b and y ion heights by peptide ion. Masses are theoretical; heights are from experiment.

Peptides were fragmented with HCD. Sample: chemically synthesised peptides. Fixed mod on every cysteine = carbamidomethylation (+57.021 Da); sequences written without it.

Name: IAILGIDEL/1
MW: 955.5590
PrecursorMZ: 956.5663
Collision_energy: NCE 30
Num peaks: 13
132.102 2 y1+
185.128 14 b2+
261.145 5 y2+
298.213 100 b3+
376.171 13 y3+
411.297 7 b4+
468.318 60 b5+
489.255 3 y4+
546.277 6 y5+
581.402 7 b6+
659.361 15 y6+
696.429 5 b7+
825.472 4 b8+

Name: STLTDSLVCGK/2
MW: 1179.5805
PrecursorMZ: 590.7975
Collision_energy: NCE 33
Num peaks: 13
147.113 6 y1+
189.087 33 b2+
204.134 19 y2+
302.171 3 b3+
364.165 100 y3+
403.219 6 b4+
463.233 41 y4+
576.317 15 y5+
605.278 1 b6+
663.349 37 y6+
778.376 50 y7+
879.424 80 y8+
992.508 25 y9+

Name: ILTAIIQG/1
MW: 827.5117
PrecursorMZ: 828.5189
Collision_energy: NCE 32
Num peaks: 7
204.098 11 y2+
227.175 22 b2+
317.182 8 y3+
328.223 19 b3+
399.260 100 b4+
512.344 39 b5+
625.428 5 b6+

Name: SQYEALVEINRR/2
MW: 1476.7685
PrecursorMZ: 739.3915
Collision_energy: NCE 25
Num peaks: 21
175.119 54 y1+
216.098 47 b2+
331.220 10 y2+
379.161 21 b3+
450.275 9 y7++
485.793 100 y8++
508.204 13 b4+
550.315 11 y9++
558.347 56 y4+
579.241 14 b5+
631.846 25 y10++
687.390 11 y5+
692.325 31 b6+
695.875 12 y11++
786.458 20 y6+
791.393 22 b7+
899.542 9 y7+
920.436 14 b8+
970.579 18 y8+
1262.685 11 y10+
1303.664 35 b11+

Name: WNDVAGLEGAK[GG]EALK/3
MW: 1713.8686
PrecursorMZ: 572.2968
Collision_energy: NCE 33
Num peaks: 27
147.113 29 y1+
260.197 14 y2+
301.130 10 b2+
331.234 17 y3+
351.711 4 y5++
387.229 15 y6++
415.740 17 y7++
416.156 15 b3+
460.277 26 y4+
480.261 8 y8++
515.225 5 b4+
536.803 5 y9++
565.314 8 y10++
586.262 3 b5+
600.833 14 y11++
643.283 12 b6+
650.367 3 y12++
702.414 33 y5+
707.880 4 y13++
756.367 6 b7+
764.902 3 y14++
773.452 21 y6+
830.473 100 y7+
959.516 55 y8+
1072.600 7 y9+
1129.621 21 y10+
1200.658 18 y11+

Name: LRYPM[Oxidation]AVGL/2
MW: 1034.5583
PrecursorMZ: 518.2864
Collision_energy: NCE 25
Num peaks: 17
132.102 24 y1+
189.123 100 y2+
270.192 10 b2+
288.192 15 y3+
339.176 32 b5++
359.229 4 y4+
374.694 84 b6++
424.228 86 b7++
433.256 8 b3+
452.739 32 b8++
603.317 5 y6+
677.344 20 b5+
748.381 76 b6+
766.380 8 y7+
847.449 96 b7+
904.471 29 b8+
922.482 3 y8+

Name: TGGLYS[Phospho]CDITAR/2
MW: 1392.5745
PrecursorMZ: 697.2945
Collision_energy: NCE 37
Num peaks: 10
159.076 42 b2+
175.119 43 y1+
216.098 100 b3+
246.156 10 y2+
329.182 8 b4+
347.204 33 y3+
460.288 42 y4+
575.315 22 y5+
735.345 32 y6+
902.344 9 y7+

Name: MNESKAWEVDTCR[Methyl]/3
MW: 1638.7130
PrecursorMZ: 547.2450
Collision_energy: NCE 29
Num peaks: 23
189.135 3 y1+
246.091 17 b2+
332.658 5 y5++
349.165 6 y2+
375.133 5 b3+
424.192 3 b7++
450.213 34 y3+
488.713 5 b8++
538.247 1 b9++
565.240 76 y4+
589.785 13 y9++
633.301 32 y10++
661.297 5 b6+
664.308 56 y5+
697.822 33 y11++
754.844 100 y12++
793.351 33 y6+
847.377 4 b7+
976.419 12 b8+
979.430 33 y7+
1050.467 35 y8+
1178.562 1 y9+
1265.594 3 y10+

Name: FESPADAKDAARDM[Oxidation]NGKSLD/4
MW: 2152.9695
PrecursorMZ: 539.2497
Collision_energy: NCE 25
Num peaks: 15
134.045 3 y1+
247.129 1 y2+
277.118 20 b2+
364.150 4 b3+
503.244 15 y14+++
565.265 2 y16+++
597.283 3 y11++
597.616 23 y17+++
626.627 100 y18+++
647.267 2 b6+
654.796 6 y12++
669.641 18 y19+++
718.844 1 y13++
811.876 1 y15++
847.394 2 y16++

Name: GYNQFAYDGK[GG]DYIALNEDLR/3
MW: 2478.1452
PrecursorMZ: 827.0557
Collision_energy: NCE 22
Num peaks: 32
175.119 4 y1+
221.092 9 b2+
288.203 14 y2+
335.135 6 b3+
380.203 3 y6++
403.230 5 y3+
463.194 11 b4+
472.264 9 y8++
532.273 7 y4+
610.262 18 b5+
646.315 48 y5+
681.299 14 b6+
687.291 5 b11++
759.400 49 y6+
760.889 11 y12++
768.823 16 b12++
818.402 32 y13++
825.365 22 b13++
830.437 100 y7+
844.362 11 b7+
860.884 16 b14++
899.934 39 y14++
917.426 6 b15++
935.453 74 y15++
943.521 29 y8+
959.389 6 b8+
1008.987 53 y16++
1073.016 14 y17++
1096.482 4 b18++
1106.584 7 y9+
1130.037 17 y18++
1221.611 7 y10+

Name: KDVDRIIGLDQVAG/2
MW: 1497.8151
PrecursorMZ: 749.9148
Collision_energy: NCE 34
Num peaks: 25
147.076 26 y2+
244.129 11 b2+
246.145 10 y3+
343.198 4 b3+
374.203 4 y4+
420.751 12 b7++
449.261 9 b8++
458.225 8 b4+
505.803 23 b9++
563.317 88 b10++
614.326 21 b5+
627.346 100 b11++
676.880 23 b12++
712.399 9 b13++
727.410 19 b6+
840.494 41 b7+
897.515 19 b8+
1010.599 33 b9+
1041.605 6 y10+
1125.626 96 b10+
1156.632 3 y11+
1253.685 52 b11+
1255.700 6 y12+
1352.753 4 b12+
1370.727 6 y13+

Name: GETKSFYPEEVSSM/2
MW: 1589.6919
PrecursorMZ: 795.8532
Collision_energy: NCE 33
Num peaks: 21
150.058 79 y1+
187.071 16 b2+
237.090 91 y2+
324.122 30 y3+
407.193 1 b7++
416.214 7 b4+
423.191 6 y4+
455.719 8 b8++
503.246 12 b5+
520.240 6 b9++
552.233 2 y5+
584.761 8 b10++
650.314 20 b6+
778.329 36 y7+
813.378 100 b7+
910.430 4 b8+
941.392 6 y8+
1039.473 29 b9+
1168.516 49 b10+
1267.584 14 b11+
1354.616 3 b12+

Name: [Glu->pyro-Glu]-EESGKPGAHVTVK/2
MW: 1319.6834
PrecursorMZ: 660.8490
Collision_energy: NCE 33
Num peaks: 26
147.113 15 y1+
241.082 2 b2+
246.181 10 y2+
328.114 3 b3+
347.229 15 y3+
385.135 1 b4+
404.737 3 y8++
438.204 17 b9++
446.297 7 y4+
468.785 4 y9++
487.738 7 b10++
513.230 5 b5+
538.262 18 b11++
540.812 5 y11++
583.356 6 y5+
587.796 4 b12++
610.283 3 b6+
654.393 2 y6+
667.305 1 b7+
711.415 7 y7+
738.342 5 b8+
808.468 100 y8+
875.401 9 b9+
974.469 9 b10+
1075.517 6 b11+
1174.585 7 b12+